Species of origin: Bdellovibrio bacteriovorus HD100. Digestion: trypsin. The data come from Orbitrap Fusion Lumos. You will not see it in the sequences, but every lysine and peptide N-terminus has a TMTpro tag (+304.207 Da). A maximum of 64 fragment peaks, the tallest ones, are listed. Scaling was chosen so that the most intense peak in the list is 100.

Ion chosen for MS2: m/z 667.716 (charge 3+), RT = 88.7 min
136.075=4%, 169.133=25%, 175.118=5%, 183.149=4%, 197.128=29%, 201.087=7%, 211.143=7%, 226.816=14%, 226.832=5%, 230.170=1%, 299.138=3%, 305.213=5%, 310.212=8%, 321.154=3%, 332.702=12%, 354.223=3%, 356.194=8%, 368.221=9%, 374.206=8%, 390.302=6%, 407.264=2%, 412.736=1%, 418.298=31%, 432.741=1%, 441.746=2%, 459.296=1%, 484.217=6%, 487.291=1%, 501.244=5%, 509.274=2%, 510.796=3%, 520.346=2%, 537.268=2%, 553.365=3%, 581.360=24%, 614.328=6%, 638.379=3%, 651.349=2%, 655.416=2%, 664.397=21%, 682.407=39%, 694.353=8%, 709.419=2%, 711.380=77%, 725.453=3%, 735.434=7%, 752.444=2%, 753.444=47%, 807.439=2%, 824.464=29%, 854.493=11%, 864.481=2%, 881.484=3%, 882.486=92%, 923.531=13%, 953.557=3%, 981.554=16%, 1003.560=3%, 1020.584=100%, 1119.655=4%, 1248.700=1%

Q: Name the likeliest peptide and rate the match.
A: {"LYTAEVPVLPLYYR": 0.99}

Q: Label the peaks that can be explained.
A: 136.075 -> Imm-Y, 169.133 -> int VP-CO, 175.118 -> y1+, 183.149 -> int LP-CO, 197.128 -> int VP, 201.087 -> int AE, 211.143 -> int LP, 305.213 -> whole tag, 310.212 -> int PVL, 321.154 -> y2-NH3+, 356.194 -> y5++, 374.206 -> int PLY, 390.302 -> a1+, 407.264 -> int PVLP, 412.736 -> y6++, 418.298 -> b1+, 484.217 -> y3-NH3+, 487.291 -> int LPLY, 501.244 -> y3+, 510.796 -> y8++, 520.346 -> int PVLPL, 537.268 -> int PLYY, 553.365 -> a2+, 581.360 -> b2+, 614.328 -> y4+, 664.397 -> b3-H2O+, 682.407 -> b3+, 694.353 -> y5-NH3+, 711.380 -> y5+, 725.453 -> a4+, 735.434 -> b4-H2O+, 753.444 -> b4+, 807.439 -> y6-NH3+, 824.464 -> y6+, 854.493 -> a5+, 864.481 -> b5-H2O+, 882.486 -> b5+, 923.531 -> y7+, 953.557 -> a6+, 981.554 -> b6+, 1003.560 -> y8-NH3+, 1020.584 -> y8+, 1119.655 -> y9+, 1248.700 -> y10+

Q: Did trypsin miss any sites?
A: The peptide contains none.

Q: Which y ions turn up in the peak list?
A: y1, y3, y4, y5, y6, y7, y8, y9 and y10.